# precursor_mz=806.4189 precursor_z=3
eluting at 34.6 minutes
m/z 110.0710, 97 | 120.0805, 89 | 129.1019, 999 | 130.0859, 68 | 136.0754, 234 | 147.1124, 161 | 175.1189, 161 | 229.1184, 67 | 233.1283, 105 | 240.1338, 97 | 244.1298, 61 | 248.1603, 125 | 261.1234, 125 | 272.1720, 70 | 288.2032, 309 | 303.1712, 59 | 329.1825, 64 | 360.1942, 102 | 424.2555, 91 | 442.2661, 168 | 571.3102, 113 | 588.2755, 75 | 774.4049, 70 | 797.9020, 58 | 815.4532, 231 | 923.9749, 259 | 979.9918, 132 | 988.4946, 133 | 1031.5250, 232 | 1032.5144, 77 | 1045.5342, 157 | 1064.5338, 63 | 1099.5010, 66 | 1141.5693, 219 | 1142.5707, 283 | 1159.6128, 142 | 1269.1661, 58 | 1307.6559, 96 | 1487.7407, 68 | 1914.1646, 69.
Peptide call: AEKIEPYVDNVKSEPLLDETK
Estimated probability: 99%
PTMs: none
Chemical formula: C107H173N25O38
Explained intensity: 65%
Cleavages seen: 10 of 20
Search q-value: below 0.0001
Observed mass: 2416.235 Da
Ions assigned:
y1-H2O: 129.1019
y16^2: 923.9749
Imm-Y: 136.0754
y9: 1031.5250
y7: 815.4532
b4: 442.2661
y1: 147.1124
b9: 1045.5342
y10: 1159.6128
y17^2: 988.4946
y17-NH3^2: 979.9918
int(PY): 261.1234
y2: 248.1603
b5: 571.3102
int(PY-CO): 233.1283
int(PYV): 360.1942
b4-H2O: 424.2555
y1-NH3: 130.0859
y13: 1487.7407
int(LD): 229.1184
b3: 329.1825

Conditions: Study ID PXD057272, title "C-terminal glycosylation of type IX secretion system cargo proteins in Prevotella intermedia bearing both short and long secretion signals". The sample was taken from Prevotella intermedia ATCC 25611 = DSM 20706. Sample details: strain: ATCC 25611; medium: brain-heart infusion and tryptic soy broth with hemin, vitamin K and cysteine; time: 24 h growth. Peptides were produced with trypsin as the protease. Spectra from Orbitrap Fusion Lumos.